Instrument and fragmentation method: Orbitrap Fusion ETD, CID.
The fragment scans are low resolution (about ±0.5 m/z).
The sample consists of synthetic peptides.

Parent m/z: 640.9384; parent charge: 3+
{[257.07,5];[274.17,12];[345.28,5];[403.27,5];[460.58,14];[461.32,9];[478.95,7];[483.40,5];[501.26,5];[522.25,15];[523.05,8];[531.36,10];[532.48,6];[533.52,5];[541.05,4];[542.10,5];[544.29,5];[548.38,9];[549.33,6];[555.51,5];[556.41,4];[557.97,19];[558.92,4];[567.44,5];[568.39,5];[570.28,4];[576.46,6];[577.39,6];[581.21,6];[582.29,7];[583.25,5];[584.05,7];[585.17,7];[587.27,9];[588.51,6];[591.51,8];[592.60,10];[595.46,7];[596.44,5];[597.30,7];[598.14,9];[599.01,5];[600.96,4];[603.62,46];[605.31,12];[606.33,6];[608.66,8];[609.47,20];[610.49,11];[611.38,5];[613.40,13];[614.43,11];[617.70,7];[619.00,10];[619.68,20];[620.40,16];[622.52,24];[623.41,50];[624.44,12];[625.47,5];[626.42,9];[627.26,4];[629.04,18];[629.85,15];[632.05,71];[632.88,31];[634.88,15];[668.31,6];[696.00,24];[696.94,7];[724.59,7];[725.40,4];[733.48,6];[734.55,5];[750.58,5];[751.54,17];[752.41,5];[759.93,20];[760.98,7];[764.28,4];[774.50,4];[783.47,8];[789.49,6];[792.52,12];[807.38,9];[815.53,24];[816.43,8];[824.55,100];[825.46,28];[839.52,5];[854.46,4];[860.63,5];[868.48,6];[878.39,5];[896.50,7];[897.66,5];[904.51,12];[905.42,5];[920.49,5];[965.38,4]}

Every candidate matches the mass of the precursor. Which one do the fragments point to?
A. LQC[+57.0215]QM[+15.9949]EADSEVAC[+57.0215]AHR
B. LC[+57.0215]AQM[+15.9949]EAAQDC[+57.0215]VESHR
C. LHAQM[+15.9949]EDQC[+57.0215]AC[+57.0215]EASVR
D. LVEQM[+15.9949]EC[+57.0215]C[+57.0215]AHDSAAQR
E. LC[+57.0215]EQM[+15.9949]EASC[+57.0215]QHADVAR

LC[+57.0215]EQM[+15.9949]EASC[+57.0215]QHADVAR, labeled E.

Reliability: very high
Assigned peaks:
b2	274.17
y3	345.28
b3	403.27
y9^2+	522.25
y5 or b4	531.36
y10^2+	557.97
y15^3+	603.62
y11^2+	622.52
y6	668.31
y12^2+ or b11^2+	696.00
y13^2+	759.93
b6	807.38
y14^2+	824.55
b7	878.39
y15^2+	904.51
b8	965.38